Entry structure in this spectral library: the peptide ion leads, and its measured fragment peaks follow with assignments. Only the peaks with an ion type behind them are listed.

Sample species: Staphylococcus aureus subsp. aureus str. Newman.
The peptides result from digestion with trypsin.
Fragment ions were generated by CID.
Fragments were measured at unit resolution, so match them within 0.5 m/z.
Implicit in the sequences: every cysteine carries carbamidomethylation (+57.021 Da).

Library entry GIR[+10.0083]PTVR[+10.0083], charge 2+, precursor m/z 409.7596
143.1/15 (a2)
167.1/14 (y1-H2O)
171.1/7 (b2)
185.1/37 (y1)
266.1/3 (y2-H2O)
284.3/4 (y2)
315.8/12 (y5-H2O 2+)
319.3/8 (b3-H2O)
337.2/35 (b3)
400.7/65 (precursor-H2O 2+)
482.3/100 (y4)
483.3/12 (y4 isotope)
535.4/10 (b5)
536.2/3 (b5 isotope)
616.5/3 (b6-H2O)
634.5/58 (b6)
635.5/16 (b6 isotope)
How sure: 95%

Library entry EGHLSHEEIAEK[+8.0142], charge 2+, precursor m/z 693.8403
432.4/4 (y7 2+)
437.2/6 (b4)
468.3/6 (y4)
524.4/5 (b5)
600.9/15 (y10 2+)
629.4/39 (y11 2+)
633.5/9 (a6)
684.8/100 (precursor-H2O 2+)
863.5/9 (y7)
950.6/22 (y8)
1014.6/4 (b9-H2O)
1063.7/8 (y9)
1232.6/6 (b11)
How sure: 99%

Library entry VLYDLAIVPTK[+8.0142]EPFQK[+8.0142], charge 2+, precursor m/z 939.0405
491.3/4 (b4)
527.3/16 (y4)
528.3/4 (y4 isotope)
576.3/7 (a5)
638.3/5 (y5-H2O)
656.3/4 (y5)
657.3/4 (b6-H2O)
675.4/19 (b6)
676.5/5 (b6 isotope)
694.1/10 (y12 2+)
774.5/9 (y6-H2O)
788.5/17 (b7)
789.4/8 (b7 isotope)
833.2/13 (y14 2+)
887.6/10 (b8)
888.6/5 (b8 isotope)
972.7/10 (y8-H2O)
990.6/100 (y8)
991.6/23 (y8 isotope)
1089.7/50 (y9)
1090.7/18 (y9 isotope)
1202.7/30 (y10)
1203.7/12 (y10 isotope)
1273.9/20 (y11)
1274.8/14 (y11 isotope)
1350.9/12 (b12)
1351.9/9 (b12 isotope)
1594.9/3 (b14)
How sure: 99%

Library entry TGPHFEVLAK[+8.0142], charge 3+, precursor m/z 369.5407
155.1/3 (y1)
159.0/9 (b2)
226.1/5 (y2)
256.1/7 (b3)
339.2/7 (y3)
357.5/16 (y6 2+)
438.3/5 (y4)
474.8/100 (y8 2+)
503.3/47 (y9 2+)
How sure: 99%

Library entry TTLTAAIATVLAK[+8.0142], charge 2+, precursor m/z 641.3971
203.0/9 (b2)
226.2/5 (y2)
298.2/15 (b3-H2O)
339.3/13 (y3)
399.3/6 (b4-H2O)
417.2/9 (b4)
438.4/18 (y4)
470.3/27 (b5-H2O)
488.2/12 (b5)
531.4/12 (y11-H2O 2+ or a6)
539.4/41 (y5)
540.3/19 (y5 isotope)
541.3/23 (b6-H2O)
559.3/20 (b6)
610.4/97 (y6)
632.3/100 (precursor-H2O 2+)
654.3/18 (b7-H2O)
672.4/16 (b7)
723.5/61 (y7)
743.5/13 (b8)
794.6/92 (y8)
844.5/9 (b9)
865.6/55 (y9)
925.5/18 (b10-H2O)
966.7/53 (y10)
1056.7/15 (b11)
1079.7/38 (y11)
How sure: 99%

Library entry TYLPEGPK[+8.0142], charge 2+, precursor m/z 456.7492
237.1/43 (a2)
265.1/38 (b2)
309.2/4 (y3)
378.2/18 (b3)
438.4/25 (y4)
447.5/72 (precursor-H2O 2+)
535.4/46 (y5)
648.5/100 (y6)
How sure: 98%